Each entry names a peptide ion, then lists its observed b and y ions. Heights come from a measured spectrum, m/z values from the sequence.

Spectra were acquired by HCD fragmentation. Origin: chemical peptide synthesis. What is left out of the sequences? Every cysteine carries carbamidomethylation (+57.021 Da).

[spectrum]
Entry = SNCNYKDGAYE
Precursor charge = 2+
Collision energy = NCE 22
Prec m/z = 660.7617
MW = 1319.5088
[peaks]
1173.463;27 [b10] 1119.441;38 [y9] 1010.400;87 [b9] 959.411;35 [y8] 939.362;4 [b8]
882.341;5 [b7] 845.368;25 [y7] 767.314;5 [b6] 682.304;39 [y6] 639.219;33 [b5]
617.246;12 [y10²⁺] 587.235;43 [b10²⁺] 560.224;61 [y9²⁺] 554.209;8 [y5] 505.703;11 [b9²⁺]
476.156;10 [b4] 439.182;4 [y4] 382.161;4 [y3] 362.113;20 [b3] 311.124;100 [y2]
202.082;33 [b2] 148.060;47 [y1]

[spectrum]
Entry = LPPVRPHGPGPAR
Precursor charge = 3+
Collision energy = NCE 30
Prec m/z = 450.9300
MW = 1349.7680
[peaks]
788.416;4 [y8] 619.349;10 [y12²⁺] 570.823;100 [y11²⁺] 554.305;2 [y6] 522.297;3 [y10²⁺]
497.283;1 [y5] 472.762;1 [y9²⁺] 400.230;1 [y4] 394.712;1 [y8²⁺] 343.209;1 [y3]
277.656;1 [y6²⁺] 249.145;1 [y5²⁺] 211.144;4 [b2] 175.119;3 [y1]

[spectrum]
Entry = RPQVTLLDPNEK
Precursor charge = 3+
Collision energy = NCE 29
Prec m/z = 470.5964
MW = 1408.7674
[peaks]
929.494;5 [y8] 923.531;3 [b8] 828.446;14 [y7] 808.504;2 [b7] 715.362;33 [y6]
695.420;52 [b6] 602.278;35 [y5] 582.336;38 [b5] 487.251;100 [y4] 481.288;23 [b4]
465.251;1 [y8²⁺] 414.727;1 [y7²⁺] 404.756;2 [b7²⁺] 390.198;5 [y3] 382.220;20 [b3]
358.185;2 [y6²⁺] 348.214;4 [b6²⁺] 301.643;1 [y5²⁺] 291.672;16 [b5²⁺] 276.155;5 [y2]
254.161;11 [b2] 244.129;6 [y4²⁺] 241.148;1 [b4²⁺] 191.614;3 [b3²⁺] 147.113;3 [y1]

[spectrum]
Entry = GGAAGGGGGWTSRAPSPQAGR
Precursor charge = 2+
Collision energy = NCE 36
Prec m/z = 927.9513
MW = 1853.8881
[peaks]
1680.784;14 [b20] 1327.614;24 [b16] 1143.529;15 [b14] 1072.492;31 [b13] 1026.544;7 [y10]
829.359;11 [b11] 799.893;13 [y17²⁺] 783.411;59 [y8] 771.382;10 [y16²⁺] 742.871;7 [y15²⁺]
712.374;100 [y7] 685.850;7 [y13²⁺] 615.321;12 [y6] 542.232;8 [b9] 528.289;42 [y5]
513.776;8 [y10²⁺] 303.178;26 [y3] 257.124;11 [b4] 186.087;53 [b3] 175.119;44 [y1]